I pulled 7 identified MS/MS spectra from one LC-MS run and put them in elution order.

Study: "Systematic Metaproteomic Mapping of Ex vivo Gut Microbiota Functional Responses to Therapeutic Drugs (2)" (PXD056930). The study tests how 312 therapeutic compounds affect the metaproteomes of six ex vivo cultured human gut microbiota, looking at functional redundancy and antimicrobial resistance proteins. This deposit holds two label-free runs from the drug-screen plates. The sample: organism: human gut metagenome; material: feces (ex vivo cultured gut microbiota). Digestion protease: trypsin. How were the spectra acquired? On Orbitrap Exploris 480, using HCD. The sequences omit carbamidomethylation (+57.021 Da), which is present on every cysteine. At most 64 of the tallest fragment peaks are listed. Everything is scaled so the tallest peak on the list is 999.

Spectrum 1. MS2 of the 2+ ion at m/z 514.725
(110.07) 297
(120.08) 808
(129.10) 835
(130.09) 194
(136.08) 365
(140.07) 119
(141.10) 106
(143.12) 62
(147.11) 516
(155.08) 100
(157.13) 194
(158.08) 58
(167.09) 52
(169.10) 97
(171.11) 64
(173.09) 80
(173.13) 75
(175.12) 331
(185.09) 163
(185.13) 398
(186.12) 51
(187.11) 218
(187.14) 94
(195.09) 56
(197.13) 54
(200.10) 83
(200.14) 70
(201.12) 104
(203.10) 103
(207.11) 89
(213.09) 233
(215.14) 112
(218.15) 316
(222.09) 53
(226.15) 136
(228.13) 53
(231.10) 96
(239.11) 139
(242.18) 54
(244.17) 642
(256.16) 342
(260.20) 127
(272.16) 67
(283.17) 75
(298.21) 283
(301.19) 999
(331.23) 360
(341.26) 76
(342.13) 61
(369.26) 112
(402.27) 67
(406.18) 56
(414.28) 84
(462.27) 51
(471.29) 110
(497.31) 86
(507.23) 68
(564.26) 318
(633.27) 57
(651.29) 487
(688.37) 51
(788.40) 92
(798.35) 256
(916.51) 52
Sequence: ETFSGTCAR
ID confidence: 99%
Fragment ions: 120.08 immonium F, 175.12 y(1), 203.10 a(2), 213.09 b(2)-H2O, 231.10 b(2), 406.18 y(3), 507.23 y(4), 564.26 y(5), 633.27 y(6)-H2O, 651.29 y(6), 798.35 y(7)

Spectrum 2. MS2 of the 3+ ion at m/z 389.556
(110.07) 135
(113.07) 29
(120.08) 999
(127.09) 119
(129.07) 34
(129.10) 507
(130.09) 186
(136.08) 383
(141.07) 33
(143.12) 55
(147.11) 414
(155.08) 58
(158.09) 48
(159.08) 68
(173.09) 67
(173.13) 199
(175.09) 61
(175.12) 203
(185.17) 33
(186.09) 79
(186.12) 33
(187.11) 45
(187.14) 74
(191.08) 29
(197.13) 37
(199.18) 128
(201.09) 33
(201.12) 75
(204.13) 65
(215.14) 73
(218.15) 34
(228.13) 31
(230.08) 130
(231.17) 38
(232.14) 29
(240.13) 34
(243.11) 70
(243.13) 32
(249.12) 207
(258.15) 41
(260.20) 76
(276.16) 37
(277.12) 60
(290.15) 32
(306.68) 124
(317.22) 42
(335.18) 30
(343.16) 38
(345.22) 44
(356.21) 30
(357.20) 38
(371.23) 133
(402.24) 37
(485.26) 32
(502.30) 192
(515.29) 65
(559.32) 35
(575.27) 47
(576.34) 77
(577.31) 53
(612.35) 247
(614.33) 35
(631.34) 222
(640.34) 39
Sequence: LINDVPPKDR
ID confidence: 90%
Fragment ions: 158.09 y(1)-NH3, 175.12 y(1), 199.18 a(2), 290.15 y(2), 306.68 y(5)++, 356.21 y(6)++, 515.29 y(4), 612.35 y(5)

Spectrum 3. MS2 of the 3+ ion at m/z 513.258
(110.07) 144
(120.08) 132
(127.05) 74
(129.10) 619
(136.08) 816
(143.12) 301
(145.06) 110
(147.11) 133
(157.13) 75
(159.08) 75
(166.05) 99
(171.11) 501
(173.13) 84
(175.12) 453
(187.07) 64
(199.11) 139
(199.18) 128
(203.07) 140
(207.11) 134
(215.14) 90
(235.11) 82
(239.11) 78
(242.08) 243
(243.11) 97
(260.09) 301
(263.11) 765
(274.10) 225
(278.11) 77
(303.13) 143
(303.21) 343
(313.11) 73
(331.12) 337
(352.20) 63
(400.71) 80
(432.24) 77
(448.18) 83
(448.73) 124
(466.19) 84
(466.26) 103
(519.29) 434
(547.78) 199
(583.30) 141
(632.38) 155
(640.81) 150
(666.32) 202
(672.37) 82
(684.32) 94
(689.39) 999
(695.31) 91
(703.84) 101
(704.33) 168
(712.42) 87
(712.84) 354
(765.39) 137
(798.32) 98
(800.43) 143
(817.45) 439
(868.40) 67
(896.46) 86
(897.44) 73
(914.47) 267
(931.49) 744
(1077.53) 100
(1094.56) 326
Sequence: IGSDAYNQGLSEKR
ID confidence: 99%
Fragment ions: 127.05 GS-H2O internal, 136.08 immonium Y, 143.12 a(2), 145.06 GS internal, 159.08 DA-CO internal, 171.11 b(2), 175.12 y(1), 187.07 DA internal, 203.07 SD internal, 207.11 AY-CO internal, 235.11 AY internal, 242.08 GSD-H2O internal, 243.11 NQ internal, 260.09 GSD internal, 274.10 SDA internal, 278.11 YN internal, 303.21 y(2), 331.12 GSDA internal, 400.71 y(7)-NH3++, 519.29 y(4), 547.78 y(9)++, 583.30 y(10)++, 640.81 y(11)++, 672.37 y(6)-NH3, 684.32 y(12)++, 689.39 y(6), 703.84 y(13)-H2O++, 704.33 y(13)-NH3++, 712.84 y(13)++, 800.43 y(7)-NH3, 817.45 y(7), 914.47 y(8)-NH3, 931.49 y(8), 1077.53 y(9)-NH3, 1094.56 y(9)

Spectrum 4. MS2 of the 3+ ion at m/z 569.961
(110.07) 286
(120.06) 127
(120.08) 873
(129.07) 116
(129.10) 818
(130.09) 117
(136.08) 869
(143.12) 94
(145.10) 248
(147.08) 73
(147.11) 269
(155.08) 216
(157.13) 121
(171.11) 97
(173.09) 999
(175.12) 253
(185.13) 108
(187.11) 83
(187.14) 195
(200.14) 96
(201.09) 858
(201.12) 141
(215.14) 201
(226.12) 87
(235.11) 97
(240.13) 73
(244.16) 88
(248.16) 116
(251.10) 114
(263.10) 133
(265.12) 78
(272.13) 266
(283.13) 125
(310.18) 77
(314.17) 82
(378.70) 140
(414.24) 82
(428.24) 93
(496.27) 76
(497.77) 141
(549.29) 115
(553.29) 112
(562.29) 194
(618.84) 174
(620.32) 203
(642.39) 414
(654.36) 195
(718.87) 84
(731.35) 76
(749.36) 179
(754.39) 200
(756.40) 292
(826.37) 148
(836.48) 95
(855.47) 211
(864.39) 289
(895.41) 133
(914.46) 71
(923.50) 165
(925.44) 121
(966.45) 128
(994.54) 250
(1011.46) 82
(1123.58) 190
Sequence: AEAEALEASGHPLKER
ID confidence: 99%
Fragment ions: 110.07 immonium H, 173.09 a(2), 175.12 y(1), 201.09 b(2), 272.13 b(3), 314.17 EAL internal, 414.24 y(3)-H2O, 497.77 y(9)++, 553.29 y(10)-H2O++, 562.29 y(10)++, 618.84 y(11)++, 642.39 y(5), 654.36 y(12)++, 754.39 y(14)++, 923.50 y(8), 994.54 y(9), 1123.58 y(10)

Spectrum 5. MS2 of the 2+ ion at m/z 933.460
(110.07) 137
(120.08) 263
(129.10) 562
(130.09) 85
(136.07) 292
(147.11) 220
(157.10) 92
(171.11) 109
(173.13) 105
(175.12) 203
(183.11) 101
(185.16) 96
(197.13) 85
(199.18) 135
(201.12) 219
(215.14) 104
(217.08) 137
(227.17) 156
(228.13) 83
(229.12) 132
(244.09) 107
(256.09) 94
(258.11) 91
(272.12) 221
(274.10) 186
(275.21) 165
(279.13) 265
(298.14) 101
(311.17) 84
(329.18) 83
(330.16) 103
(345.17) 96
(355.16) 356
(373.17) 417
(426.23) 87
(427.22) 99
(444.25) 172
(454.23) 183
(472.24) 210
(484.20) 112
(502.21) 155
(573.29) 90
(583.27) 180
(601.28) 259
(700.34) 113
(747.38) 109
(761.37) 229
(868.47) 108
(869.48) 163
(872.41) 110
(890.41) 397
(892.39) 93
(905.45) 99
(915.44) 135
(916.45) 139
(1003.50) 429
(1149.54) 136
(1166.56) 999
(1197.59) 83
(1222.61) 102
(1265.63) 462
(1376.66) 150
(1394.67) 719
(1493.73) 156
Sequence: VGDTVEVYIENQEDKK
ID confidence: 99%
Fragment ions: 129.10 a(2), 130.09 y(1)-NH3, 136.07 immonium Y, 147.11 y(1), 157.10 b(2), 173.13 TV-CO internal, 183.11 TV-H2O internal, 201.12 TV internal, 217.08 DT internal, 229.12 VE internal, 244.09 EN internal, 256.09 GDT-H2O internal, 258.11 QE internal, 272.12 b(3), 274.10 GDT internal, 275.21 y(2), 330.16 TVE internal, 345.17 a(4), 355.16 b(4)-H2O, 373.17 b(4), 444.25 a(5), 454.23 b(5)-H2O, 472.24 b(5), 573.29 a(6), 583.27 b(6)-H2O, 601.28 b(6), 747.38 y(12)++, 761.37 y(6), 872.41 y(7)-H2O, 890.41 y(7), 1003.50 y(8), 1149.54 y(9)-NH3, 1166.56 y(9), 1265.63 y(10), 1376.66 y(11)-H2O, 1394.67 y(11), 1493.73 y(12)

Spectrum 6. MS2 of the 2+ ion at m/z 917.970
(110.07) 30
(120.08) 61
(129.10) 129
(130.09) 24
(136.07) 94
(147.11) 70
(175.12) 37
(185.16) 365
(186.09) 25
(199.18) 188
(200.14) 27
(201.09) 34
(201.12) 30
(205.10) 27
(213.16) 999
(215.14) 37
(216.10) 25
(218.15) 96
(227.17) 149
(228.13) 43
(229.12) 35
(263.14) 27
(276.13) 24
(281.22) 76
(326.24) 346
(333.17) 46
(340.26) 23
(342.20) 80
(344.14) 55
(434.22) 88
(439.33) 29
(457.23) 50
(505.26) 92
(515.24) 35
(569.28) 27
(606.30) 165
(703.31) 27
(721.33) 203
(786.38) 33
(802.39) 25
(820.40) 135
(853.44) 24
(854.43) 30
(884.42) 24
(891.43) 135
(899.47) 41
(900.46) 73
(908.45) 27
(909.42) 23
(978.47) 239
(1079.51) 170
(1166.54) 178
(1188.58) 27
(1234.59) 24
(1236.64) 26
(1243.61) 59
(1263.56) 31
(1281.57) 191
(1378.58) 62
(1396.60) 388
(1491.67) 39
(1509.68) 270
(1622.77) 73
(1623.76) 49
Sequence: VLILDDSTSAVDTATDAK
ID confidence: 99%
Fragment ions: 129.10 y(1)-H2O, 130.09 y(1)-NH3, 147.11 y(1), 185.16 a(2), 199.18 LI-CO internal, 200.14 y(2)-H2O, 201.12 y(2)-NH3, 213.16 b(2), 218.15 y(2), 227.17 LI internal, 229.12 LD internal, 326.24 b(3), 333.17 y(3), 340.26 LIL internal, 342.20 ILD internal, 344.14 LDD internal, 434.22 y(4), 439.33 b(4), 457.23 ILDD internal, 505.26 y(5), 606.30 y(6), 703.31 y(7)-H2O, 721.33 y(7), 802.39 y(8)-H2O, 820.40 y(8), 891.43 y(9), 978.47 y(10), 1079.51 y(11), 1166.54 y(12), 1263.56 y(13)-H2O, 1281.57 y(13), 1378.58 y(14)-H2O, 1396.60 y(14), 1491.67 y(15)-H2O, 1509.68 y(15), 1622.77 y(16)

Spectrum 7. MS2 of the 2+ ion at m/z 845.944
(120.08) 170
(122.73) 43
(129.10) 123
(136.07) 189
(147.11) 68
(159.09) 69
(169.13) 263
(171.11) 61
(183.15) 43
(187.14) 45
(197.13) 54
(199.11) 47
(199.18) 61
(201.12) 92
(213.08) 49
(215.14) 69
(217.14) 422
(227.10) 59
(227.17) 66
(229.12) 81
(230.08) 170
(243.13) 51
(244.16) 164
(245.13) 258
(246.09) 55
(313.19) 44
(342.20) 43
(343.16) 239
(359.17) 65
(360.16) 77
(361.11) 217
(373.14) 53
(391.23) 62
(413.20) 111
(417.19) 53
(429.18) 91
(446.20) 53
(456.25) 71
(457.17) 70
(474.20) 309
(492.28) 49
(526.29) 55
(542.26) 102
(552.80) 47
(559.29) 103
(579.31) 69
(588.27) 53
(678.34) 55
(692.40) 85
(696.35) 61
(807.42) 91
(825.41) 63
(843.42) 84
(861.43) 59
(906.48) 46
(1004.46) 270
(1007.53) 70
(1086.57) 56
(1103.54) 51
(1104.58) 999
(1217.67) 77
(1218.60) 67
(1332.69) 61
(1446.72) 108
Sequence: LMNDLPTVDLSTFPK
ID confidence: 99%
Fragment ions: 120.08 immonium F, 129.10 y(1)-H2O, 147.11 y(1), 171.11 PT-CO internal, 199.11 PT internal, 201.12 TV internal, 217.14 a(2), 229.12 DL internal, 230.08 ND internal, 244.16 y(2), 245.13 b(2), 246.09 MN internal, 343.16 NDL internal, 359.17 b(3), 361.11 MND internal, 391.23 y(3), 413.20 PTVD internal, 417.19 DLST internal, 446.20 a(4), 457.17 b(4)-NH3, 474.20 b(4), 492.28 y(4), 552.80 y(10)++, 579.31 y(5), 692.40 y(6), 807.42 y(7), 906.48 y(8), 1007.53 y(9), 1086.57 y(10)-H2O, 1104.58 y(10), 1217.67 y(11), 1332.69 y(12), 1446.72 y(13)